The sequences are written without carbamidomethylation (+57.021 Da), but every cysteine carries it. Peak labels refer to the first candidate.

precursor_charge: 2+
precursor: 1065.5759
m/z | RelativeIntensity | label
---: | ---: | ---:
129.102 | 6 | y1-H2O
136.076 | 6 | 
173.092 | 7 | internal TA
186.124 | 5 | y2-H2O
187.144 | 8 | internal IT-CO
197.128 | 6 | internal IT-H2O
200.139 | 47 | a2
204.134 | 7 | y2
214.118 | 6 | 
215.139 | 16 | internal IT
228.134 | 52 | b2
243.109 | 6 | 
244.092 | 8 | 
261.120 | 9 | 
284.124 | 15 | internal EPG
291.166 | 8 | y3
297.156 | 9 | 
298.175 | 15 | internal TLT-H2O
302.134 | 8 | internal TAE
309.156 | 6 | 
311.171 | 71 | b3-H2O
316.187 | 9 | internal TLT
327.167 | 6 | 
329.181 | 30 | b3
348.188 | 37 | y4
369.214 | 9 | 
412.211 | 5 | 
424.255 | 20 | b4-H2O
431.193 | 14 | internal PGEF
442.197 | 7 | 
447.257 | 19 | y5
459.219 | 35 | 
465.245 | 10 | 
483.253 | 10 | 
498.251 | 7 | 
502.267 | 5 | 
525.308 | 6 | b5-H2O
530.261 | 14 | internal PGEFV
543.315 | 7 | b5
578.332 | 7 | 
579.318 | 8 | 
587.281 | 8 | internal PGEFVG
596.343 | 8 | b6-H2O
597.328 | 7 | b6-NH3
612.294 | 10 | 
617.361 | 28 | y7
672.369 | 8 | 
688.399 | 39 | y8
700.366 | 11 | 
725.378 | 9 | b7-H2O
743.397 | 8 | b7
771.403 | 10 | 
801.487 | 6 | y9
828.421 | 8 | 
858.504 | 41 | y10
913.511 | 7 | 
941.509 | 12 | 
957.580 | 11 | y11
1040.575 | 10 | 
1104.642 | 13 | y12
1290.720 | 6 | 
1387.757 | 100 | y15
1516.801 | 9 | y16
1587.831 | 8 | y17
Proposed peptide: NITLTAEPGEFVGIAGLVGSGK
Confidence: confident
Close rivals: n/a
Mods: none; Monoisotopic mass: 2129.1368 Da; Matched intensity: 75%; Backbone bonds with an ion: 15 of 21; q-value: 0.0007; Residues the ladder does not order: N1-I2, L4-T5, P8-E10, G16-L17, G21-K22

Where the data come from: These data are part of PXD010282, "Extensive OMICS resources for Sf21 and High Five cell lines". Species in the dataset: Spodoptera frugiperda and Trichoplusia ni. The sample: strain: Sf21; material: cells; extract: tryptic peptides, high pH reversed-phase prefractionated; method: MaxQuant Andromeda peak list, HCD FTMS. Peptides were generated by digestion with trypsin. Note that fragments of known charge are reported as if singly charged.